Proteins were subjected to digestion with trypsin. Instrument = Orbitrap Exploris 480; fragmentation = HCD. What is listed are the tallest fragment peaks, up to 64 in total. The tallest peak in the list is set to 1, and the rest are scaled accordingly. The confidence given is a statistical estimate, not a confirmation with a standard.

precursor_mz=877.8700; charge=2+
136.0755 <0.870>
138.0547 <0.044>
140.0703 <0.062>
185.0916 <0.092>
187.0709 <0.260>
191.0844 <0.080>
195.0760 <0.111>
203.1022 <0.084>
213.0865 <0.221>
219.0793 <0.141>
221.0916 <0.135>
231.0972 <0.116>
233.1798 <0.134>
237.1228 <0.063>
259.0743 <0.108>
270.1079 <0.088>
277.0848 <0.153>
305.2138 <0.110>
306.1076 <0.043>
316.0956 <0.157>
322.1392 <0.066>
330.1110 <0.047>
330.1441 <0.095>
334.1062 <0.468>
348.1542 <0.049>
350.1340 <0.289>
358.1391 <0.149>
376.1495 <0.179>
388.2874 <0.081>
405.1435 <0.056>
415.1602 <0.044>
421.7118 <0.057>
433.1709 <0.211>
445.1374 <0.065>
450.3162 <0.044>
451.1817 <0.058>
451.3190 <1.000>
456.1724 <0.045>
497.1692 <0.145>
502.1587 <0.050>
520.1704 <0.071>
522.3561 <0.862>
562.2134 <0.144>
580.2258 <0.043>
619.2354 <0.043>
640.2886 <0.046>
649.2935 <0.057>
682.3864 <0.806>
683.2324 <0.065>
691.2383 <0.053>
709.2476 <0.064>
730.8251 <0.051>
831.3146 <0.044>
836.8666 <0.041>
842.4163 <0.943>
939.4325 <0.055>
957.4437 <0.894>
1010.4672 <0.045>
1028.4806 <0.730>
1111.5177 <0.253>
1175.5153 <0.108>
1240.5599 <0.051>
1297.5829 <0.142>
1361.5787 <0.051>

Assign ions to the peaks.
136.0755 (immonium Y), 187.0709 (internal-GE), 191.0844 (internal-M[Oxidation]A-28), 203.1022 (a2), 213.0865 (b2-18), 219.0793 (internal-M[Oxidation]A), 221.0916 (internal-YG), 231.0972 (b2), 259.0743 (internal-EM[Oxidation]-18), 277.0848 (internal-EM[Oxidation]), 305.2138 (whole tag), 316.0956 (internal-GEM[Oxidation]-18), 322.1392 (internal-TYG), 334.1062 (internal-GEM[Oxidation]), 350.1340 (internal-YGE), 376.1495 (b3-18), 405.1435 (internal-GEM[Oxidation]A), 433.1709 (b4-18), 451.1817 (b4), 451.3190 (y1), 497.1692 (internal-YGEM[Oxidation]), 522.3561 (y2), 562.2134 (b5-18), 580.2258 (b5), 682.3864 (y3), 709.2476 (b6-18), 842.4163 (y4), 939.4325 (y5-18), 957.4437 (y5), 1010.4672 (y6-18), 1028.4806 (y6), 1111.5177 (y7-64), 1175.5153 (y7), 1240.5599 (y8-64), 1297.5829 (y9-64), 1361.5787 (y9)

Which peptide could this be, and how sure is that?
ETYGEM[Oxidation]ADC[Carbamidomethyl]C[Carbamidomethyl]AK[TMTpro]
Match probability: 99%

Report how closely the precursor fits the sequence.
That is an error of -1.6 ppm, since the calculated m/z is 877.8714.

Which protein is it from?
Albumin (ALB, P02768), residues 106 to 117.